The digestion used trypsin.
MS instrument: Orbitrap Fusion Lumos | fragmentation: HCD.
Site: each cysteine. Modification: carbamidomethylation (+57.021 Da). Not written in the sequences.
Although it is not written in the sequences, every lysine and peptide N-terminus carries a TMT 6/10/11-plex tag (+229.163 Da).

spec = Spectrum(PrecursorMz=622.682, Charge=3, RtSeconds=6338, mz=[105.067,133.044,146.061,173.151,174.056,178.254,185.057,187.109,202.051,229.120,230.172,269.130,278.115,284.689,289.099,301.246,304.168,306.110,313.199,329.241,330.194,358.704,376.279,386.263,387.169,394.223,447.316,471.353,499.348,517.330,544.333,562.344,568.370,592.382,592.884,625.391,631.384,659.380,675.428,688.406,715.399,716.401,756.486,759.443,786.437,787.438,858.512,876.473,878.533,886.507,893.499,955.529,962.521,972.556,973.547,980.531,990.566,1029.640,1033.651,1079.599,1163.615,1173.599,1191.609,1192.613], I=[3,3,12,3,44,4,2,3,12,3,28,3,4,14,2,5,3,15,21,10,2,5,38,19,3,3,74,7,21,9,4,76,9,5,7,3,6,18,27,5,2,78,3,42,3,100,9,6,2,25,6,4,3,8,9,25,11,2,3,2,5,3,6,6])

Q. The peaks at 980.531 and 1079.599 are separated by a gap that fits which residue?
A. The difference is 99.068, which corresponds to valine (V), residue mass 99.068.

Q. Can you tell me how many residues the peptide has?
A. The peptide has 13 residues.

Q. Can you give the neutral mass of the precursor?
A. Subtract 1.00728 from the m/z and multiply the result by 3: 1865.024 Da.

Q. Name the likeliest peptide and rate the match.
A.
  VGLCGAVSW(+31.99)LDAK (90%)

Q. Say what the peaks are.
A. b6 = 787.438; b5 = 716.401; y3 = 562.344; y2 = 447.316; a6 = 759.443; y1 = 376.279; whole tag = 230.172; y4 = 675.428; b7 = 886.507; y6 = 980.531; b3 = 499.348; b2 = 386.263; b4 = 659.380; int(SW(+31.99)) = 306.110; b1 = 329.241; a7 = 858.512; b8 = 973.547; a3 = 471.353; y5 = 893.499; b9 isotope = 1192.613; b9 = 1191.609; a4 = 631.384; y5-NH3 = 876.473; a5 = 688.406; a9 = 1163.615; a1 = 301.246; b8-H2O = 955.529; y3-H2O = 544.333; int(SW(+31.99)-CO) = 278.115; C(cam) immonium = 133.044; int(VS) = 187.109; b9-H2O = 1173.599; y6-H2O = 962.521; int(LD) = 229.120; int(CGA) = 289.099; y7 = 1079.599

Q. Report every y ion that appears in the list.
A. y1, y2, y3, y4, y5, y6 and y7.

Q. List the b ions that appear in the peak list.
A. b1, b2, b3, b4, b5, b6, b7, b8 and b9.

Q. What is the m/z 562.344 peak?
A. The peak at m/z 562.344 is assigned to y3, which represents the last 3 residues (DAK), charge 1+.

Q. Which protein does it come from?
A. CO-methylating acetyl-CoA synthase (Dhaf_2797, B8FXA2), residues 522 to 534.